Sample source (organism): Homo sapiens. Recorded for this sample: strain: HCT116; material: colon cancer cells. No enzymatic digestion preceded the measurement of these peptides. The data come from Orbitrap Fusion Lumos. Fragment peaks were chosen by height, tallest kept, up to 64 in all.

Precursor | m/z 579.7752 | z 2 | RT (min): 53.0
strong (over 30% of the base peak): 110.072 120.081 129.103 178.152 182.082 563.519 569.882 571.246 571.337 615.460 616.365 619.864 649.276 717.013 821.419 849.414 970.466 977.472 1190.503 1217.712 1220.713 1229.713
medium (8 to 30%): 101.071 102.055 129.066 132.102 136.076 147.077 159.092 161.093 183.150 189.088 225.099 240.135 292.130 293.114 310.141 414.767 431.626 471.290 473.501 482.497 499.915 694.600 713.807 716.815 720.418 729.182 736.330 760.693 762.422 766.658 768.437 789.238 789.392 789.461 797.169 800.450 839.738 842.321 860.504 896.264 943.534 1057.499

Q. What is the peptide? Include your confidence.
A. {"TSEDRFIQY": "near certain"}

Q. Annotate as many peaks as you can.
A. 101.071 [Q immonium], 102.055 [E immonium], 120.081 [F immonium], 136.076 [Y immonium], 161.093 [a2], 182.082 [y1], 189.088 [b2], 292.130 [y2-H2O], 293.114 [y2-NH3], 310.141 [y2], 571.246 [b5-H2O], 736.330 [b6], 821.419 [a7], 849.414 [b7], 970.466 [y7], 977.472 [b8], 1057.499 [y8]

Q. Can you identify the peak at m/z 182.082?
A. The ion at m/z 182.082 is y1, corresponding to the last residue (Y), charge 1+.

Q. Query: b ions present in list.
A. b2, b6, b7 and b8.